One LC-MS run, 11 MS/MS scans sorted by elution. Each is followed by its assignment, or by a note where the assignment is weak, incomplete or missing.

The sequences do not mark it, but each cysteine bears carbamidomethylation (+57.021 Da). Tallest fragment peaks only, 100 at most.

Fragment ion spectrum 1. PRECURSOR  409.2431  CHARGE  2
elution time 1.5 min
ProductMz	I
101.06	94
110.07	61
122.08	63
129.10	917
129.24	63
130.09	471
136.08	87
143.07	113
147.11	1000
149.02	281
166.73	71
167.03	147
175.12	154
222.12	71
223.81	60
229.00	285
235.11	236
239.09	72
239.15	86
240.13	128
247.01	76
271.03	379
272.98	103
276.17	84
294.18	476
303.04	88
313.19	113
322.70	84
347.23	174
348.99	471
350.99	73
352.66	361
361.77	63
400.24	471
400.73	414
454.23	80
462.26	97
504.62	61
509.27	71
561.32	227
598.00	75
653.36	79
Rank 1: unidentified
Neutral mass: 816.472 Da

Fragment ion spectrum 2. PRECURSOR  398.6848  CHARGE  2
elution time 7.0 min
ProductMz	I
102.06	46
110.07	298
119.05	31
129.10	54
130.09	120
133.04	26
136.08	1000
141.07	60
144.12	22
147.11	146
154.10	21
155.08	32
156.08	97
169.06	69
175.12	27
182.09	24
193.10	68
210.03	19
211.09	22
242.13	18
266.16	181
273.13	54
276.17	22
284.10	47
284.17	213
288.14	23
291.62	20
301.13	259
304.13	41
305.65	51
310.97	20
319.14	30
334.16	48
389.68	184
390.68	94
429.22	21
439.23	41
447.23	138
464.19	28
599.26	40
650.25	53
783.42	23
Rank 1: unknown
Neutral mass: 795.355 Da

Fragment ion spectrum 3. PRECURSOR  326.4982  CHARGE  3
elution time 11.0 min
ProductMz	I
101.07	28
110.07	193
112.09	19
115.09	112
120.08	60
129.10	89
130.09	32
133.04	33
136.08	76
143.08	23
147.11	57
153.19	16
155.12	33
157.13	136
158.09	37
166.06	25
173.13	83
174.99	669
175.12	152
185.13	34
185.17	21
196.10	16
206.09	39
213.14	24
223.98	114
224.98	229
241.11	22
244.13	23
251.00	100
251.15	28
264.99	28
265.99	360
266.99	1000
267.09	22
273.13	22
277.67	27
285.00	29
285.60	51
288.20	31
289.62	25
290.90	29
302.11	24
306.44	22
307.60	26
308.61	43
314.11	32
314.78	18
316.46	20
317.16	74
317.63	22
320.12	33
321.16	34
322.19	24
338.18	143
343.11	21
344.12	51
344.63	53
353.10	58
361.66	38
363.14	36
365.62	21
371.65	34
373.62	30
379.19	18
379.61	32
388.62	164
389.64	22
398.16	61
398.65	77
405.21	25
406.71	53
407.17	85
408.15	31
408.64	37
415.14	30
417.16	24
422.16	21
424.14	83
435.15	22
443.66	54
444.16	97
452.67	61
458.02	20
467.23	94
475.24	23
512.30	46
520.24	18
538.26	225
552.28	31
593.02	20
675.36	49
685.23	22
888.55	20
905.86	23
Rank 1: none found
Neutral mass: 976.473 Da

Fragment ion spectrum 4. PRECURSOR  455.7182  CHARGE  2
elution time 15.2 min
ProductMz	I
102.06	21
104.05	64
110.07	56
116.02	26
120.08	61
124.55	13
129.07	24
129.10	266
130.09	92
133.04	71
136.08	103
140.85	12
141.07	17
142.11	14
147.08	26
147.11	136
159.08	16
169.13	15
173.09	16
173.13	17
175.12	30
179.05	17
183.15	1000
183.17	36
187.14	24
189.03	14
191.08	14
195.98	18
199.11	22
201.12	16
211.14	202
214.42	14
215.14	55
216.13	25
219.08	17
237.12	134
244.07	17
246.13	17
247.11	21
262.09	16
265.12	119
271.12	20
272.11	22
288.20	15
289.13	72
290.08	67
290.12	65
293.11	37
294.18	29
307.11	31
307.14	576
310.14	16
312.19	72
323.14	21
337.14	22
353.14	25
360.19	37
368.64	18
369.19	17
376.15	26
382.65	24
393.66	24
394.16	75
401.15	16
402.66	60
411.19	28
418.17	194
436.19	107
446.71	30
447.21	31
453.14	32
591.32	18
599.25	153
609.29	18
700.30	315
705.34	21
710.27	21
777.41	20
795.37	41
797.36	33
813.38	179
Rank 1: LPTECYK
P(correct): 30%
Lower-ranked matches: LPTEYCK [10%]; PLTECYK [5%]
Neutral mass: 909.422 Da
Assigned peaks (top candidate): 147.11 is y1 | 599.25 is y4 | 700.30 is y5 | 211.14 is b2 | 312.19 is b3 | 129.10 is y1-18 | 130.09 is y1-17 | 294.18 is b3-18 | 183.15 is a2 | 453.14 is int. ECY | 102.06 is imm E | 133.04 is imm C(cam) | 136.08 is imm Y

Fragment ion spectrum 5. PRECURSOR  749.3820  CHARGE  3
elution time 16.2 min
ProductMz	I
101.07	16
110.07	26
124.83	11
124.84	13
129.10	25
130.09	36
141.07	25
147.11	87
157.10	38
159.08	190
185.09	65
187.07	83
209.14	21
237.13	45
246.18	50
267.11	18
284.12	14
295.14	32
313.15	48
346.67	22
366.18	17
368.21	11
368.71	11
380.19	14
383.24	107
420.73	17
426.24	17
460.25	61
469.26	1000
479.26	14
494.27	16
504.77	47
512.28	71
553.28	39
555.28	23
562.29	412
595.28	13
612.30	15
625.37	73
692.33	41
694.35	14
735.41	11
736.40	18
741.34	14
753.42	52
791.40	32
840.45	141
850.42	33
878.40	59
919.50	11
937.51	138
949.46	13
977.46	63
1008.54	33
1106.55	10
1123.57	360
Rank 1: no reliable match
Neutral mass: 2245.124 Da

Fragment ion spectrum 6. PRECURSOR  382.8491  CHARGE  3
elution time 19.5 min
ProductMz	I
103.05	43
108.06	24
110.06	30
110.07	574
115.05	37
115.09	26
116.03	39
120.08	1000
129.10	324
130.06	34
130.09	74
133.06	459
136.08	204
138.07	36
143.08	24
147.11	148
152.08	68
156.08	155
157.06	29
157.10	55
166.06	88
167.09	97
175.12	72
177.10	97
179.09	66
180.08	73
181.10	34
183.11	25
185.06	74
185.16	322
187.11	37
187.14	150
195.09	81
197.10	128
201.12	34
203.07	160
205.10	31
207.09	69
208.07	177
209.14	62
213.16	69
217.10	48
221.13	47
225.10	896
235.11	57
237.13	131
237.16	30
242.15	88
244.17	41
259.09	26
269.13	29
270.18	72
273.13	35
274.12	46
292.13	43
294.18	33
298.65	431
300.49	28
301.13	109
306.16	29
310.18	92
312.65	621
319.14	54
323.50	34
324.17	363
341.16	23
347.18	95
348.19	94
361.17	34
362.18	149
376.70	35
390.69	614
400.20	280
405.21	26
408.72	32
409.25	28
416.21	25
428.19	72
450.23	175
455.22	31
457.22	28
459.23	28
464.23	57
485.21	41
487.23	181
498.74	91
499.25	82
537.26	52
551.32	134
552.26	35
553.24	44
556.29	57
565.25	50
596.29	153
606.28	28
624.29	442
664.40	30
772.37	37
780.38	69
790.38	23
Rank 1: unassigned
Neutral mass: 1145.525 Da

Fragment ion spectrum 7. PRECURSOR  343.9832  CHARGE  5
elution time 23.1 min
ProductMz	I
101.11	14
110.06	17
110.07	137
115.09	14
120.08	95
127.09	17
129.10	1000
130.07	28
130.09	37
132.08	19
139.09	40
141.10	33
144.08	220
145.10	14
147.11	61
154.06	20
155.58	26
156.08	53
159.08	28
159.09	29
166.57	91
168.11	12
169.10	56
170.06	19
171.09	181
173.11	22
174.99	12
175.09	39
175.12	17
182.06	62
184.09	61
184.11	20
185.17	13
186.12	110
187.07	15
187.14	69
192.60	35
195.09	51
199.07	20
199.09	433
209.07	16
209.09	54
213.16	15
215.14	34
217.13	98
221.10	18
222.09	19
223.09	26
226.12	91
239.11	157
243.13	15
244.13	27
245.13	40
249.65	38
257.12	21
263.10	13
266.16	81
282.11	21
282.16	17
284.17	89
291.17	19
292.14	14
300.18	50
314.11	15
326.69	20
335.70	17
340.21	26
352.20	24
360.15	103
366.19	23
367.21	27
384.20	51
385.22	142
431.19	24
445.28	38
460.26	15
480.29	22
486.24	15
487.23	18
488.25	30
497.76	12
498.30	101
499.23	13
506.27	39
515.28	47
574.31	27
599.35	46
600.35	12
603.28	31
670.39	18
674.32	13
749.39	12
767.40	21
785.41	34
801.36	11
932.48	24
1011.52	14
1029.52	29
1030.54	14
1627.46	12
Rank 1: not identified
Neutral mass: 1714.880 Da

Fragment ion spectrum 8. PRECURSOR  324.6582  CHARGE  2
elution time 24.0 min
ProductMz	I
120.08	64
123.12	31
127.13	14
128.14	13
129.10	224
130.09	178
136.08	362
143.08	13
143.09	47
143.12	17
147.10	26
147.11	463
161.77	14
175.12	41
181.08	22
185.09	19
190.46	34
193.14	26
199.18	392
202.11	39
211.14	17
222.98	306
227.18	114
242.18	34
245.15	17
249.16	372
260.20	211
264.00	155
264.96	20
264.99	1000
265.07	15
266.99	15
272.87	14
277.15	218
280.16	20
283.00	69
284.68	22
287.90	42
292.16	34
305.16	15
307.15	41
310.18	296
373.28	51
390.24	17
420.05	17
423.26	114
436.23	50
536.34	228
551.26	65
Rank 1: no confident match
Neutral mass: 647.302 Da

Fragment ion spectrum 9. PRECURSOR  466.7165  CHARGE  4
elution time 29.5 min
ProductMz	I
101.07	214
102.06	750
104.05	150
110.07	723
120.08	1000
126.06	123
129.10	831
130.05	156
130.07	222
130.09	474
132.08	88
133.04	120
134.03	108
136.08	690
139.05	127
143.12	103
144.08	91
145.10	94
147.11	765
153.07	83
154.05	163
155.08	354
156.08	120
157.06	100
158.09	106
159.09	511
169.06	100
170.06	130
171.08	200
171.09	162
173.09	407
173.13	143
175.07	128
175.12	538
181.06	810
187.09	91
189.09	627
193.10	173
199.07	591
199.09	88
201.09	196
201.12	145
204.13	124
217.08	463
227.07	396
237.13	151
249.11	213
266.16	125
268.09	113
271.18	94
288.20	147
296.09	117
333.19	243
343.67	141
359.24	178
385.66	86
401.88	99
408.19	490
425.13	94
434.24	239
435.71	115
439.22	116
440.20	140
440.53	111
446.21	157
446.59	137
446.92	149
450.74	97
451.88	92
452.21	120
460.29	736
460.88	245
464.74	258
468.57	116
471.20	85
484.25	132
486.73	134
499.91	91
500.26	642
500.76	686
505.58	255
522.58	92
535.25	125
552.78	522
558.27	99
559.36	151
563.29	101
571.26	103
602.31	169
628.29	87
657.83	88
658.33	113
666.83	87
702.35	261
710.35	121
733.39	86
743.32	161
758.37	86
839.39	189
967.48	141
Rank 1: not identified
Neutral mass: 1862.837 Da

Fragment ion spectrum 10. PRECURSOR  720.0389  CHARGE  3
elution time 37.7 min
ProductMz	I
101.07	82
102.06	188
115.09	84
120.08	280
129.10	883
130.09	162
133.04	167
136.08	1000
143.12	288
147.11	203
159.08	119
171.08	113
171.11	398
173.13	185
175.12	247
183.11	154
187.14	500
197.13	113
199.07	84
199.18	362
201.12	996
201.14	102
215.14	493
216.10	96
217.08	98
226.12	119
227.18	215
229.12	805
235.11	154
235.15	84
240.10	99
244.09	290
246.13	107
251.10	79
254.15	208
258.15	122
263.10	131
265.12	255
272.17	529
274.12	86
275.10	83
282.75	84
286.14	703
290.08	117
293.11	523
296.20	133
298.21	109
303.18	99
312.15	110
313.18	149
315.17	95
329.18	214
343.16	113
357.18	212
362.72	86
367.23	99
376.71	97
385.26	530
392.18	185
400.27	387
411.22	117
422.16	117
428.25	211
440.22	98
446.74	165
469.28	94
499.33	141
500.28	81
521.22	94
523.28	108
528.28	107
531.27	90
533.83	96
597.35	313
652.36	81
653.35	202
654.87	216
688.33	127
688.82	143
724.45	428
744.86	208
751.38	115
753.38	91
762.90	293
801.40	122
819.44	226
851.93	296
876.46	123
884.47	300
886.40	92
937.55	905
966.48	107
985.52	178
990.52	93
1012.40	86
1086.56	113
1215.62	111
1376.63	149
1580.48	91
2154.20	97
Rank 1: LGDAVTLICETTCPQVKPR
P(correct): 99%
Formula: C91H156N26O30S2
Bonds covered: 16 of 18
Species: Salmo salar
Neutral mass: 2157.095 Da
Assigned peaks: 175.12 is y1 | 272.17 is y2 | 400.27 is y3 | 499.33 is y4 | 724.45 is y6 | 884.47 is y7 | 985.52 is y8 | 1086.56 is y9 | 1215.62 is y10 | 688.33 is y11^2 | 744.86 is y12^2 | 801.40 is y13^2 | 851.93 is y14^2 | 171.11 is b2 | 286.14 is b3 | 357.18 is b4 | 652.36 is b7-18 | 143.12 is a2 | 258.15 is a3 | 329.18 is a4 | 244.09 is int. GDA | 343.16 is int. GDAV | 101.07 is imm Q | 102.06 is imm E | 133.04 is imm C(cam)
Another precursor seems to contribute: VEYELSEDGAKPQVLDLPR, 3+, precursor 720.04. Ions: 229.12 is b2 | 385.26 is y3 | 392.18 is b3 | 500.28 is y4 | 521.22 is b4 | 937.55 is y8

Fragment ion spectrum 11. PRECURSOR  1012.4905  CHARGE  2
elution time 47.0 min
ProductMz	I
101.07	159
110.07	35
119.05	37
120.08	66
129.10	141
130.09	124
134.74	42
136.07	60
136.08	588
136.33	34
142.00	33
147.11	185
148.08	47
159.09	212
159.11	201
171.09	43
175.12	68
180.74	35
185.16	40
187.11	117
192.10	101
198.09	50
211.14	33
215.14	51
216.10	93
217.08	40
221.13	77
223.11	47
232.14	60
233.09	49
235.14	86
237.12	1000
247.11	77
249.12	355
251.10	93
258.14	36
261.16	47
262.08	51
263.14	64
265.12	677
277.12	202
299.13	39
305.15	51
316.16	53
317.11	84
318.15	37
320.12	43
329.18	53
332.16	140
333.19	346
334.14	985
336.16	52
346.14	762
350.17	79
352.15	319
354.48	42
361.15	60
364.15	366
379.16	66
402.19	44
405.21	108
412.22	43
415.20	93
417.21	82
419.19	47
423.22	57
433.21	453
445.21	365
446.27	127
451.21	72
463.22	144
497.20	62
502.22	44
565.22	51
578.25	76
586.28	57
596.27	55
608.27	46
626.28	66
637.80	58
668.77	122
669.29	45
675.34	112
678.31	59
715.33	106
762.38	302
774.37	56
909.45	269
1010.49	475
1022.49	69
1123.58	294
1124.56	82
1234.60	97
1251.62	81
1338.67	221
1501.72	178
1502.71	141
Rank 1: unassigned
Neutral mass: 2022.966 Da

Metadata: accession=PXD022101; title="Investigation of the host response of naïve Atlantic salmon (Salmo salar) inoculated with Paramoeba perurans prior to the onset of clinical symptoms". Taxon: Salmo salar. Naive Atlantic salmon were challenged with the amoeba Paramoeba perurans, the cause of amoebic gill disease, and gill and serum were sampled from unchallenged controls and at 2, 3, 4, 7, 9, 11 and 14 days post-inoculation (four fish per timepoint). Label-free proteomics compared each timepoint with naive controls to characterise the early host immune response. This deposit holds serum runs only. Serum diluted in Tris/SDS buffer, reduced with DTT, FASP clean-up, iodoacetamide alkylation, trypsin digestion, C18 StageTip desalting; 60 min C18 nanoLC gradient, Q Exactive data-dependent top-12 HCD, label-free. Sample conditions: material: blood serum. Protein digestion was performed with trypsin. The mass spectrometer used was Q Exactive, with HCD as the fragmentation method.